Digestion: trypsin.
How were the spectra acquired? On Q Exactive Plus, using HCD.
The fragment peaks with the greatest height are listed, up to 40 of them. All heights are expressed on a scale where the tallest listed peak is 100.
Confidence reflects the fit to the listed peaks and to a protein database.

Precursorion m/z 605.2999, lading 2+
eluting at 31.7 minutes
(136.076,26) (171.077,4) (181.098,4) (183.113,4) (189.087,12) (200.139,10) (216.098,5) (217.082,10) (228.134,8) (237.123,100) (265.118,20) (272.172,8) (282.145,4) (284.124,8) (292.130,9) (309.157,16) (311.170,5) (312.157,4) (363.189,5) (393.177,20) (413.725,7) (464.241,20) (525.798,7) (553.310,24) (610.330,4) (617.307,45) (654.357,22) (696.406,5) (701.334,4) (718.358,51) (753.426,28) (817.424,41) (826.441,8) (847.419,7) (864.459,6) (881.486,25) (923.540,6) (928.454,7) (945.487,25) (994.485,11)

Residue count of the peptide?
10 residues long.

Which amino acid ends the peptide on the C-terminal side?
R (arginine).

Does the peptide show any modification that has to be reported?
Yes, specifically oxidation on M7.

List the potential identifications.
TYQVTPM(ox)TPR
Probability: 99%

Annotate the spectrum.
136.08 [immonium Y], 200.14 [internal-QV-CO], 228.13 [internal-QV], 237.12 [a2], 265.12 [b2], 272.17 [y2], 292.13 [internal-YQ], 309.16 [y5^2], 393.18 [b3], 464.24 [y8-H2O^2], 553.31 [y5-CH4SO], 617.31 [y5], 654.36 [y6-CH4SO], 701.33 [y6-NH3], 718.36 [y6], 753.43 [y7-CH4SO], 817.42 [y7], 881.49 [y8-CH4SO], 928.45 [y8-NH3], 945.49 [y8]

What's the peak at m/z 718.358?
Ion: y6. m/z: 718.358. Corresponds to the last 6 residues (TPMTPR), charge 1+.

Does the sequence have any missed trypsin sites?
None present.

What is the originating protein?
Disks large-associated protein 5 (DLGAP5, Q15398), residues 322 to 331.

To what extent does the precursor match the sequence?
The error is -0.6 ppm, given a calculated m/z of 605.3003.